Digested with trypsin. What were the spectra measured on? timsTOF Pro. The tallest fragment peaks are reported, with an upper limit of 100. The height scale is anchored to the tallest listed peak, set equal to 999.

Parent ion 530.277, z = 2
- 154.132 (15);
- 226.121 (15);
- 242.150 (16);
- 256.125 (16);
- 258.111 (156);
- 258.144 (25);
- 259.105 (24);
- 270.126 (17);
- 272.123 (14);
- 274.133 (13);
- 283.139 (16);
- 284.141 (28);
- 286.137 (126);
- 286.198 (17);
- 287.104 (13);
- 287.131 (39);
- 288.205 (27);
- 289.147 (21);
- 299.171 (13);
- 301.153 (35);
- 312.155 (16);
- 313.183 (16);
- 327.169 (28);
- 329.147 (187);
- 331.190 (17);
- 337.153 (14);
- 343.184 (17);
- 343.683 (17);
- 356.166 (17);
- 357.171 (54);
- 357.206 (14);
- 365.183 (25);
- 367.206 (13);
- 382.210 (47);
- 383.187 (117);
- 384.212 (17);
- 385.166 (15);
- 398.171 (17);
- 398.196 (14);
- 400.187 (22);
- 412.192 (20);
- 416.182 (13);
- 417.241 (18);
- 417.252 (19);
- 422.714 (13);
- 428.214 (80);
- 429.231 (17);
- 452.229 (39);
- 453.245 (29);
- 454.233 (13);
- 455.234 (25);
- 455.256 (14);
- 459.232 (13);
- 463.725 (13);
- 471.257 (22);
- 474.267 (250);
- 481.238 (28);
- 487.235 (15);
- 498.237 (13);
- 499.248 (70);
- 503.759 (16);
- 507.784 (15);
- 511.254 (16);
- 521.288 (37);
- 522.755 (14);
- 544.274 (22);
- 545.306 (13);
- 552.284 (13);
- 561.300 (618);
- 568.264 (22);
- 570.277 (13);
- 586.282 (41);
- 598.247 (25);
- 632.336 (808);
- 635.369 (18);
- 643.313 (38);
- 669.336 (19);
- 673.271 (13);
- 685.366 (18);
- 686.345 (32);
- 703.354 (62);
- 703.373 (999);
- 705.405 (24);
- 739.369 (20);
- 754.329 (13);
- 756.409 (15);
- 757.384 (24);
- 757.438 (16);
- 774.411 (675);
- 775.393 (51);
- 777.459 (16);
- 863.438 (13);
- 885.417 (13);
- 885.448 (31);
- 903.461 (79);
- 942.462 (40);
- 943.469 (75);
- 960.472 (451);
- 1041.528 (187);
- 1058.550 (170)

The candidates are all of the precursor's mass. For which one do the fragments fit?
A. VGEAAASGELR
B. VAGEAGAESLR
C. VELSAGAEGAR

Option A.

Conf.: high, 99%
Peak annotations: 703.37: y(7) | 632.34: y(6) | 774.41: y(8) | 561.30: y(5) | 960.47: y(10) | 474.27: y(4) | 329.15: internal GEAA | 258.11: internal GEA | 286.14: b(3) | 428.21: b(5) | 903.46: y(9) | 499.25: b(6) | 357.17: b(4) | 586.28: b(7) | 942.46: y(10)-H2O | 452.23: y(9)++ | 643.31: b(8) | 301.15: internal AAAS | 686.35: y(7)-NH3 | 885.45: y(9)-H2O | 481.24: b(6)-H2O | 288.21: y(2) | 258.14: a(3) | 757.38: y(8)-NH3 | 544.27: y(5)-NH3 | 568.26: b(7)-H2O | 471.26: a(6) | 417.24: y(3) | 685.37: y(7)-H2O | 343.18: y(7)-H2O++ | 756.41: y(8)-H2O | 272.12: internal EAA | 754.33: b(9)-H2O | 885.42: b(10)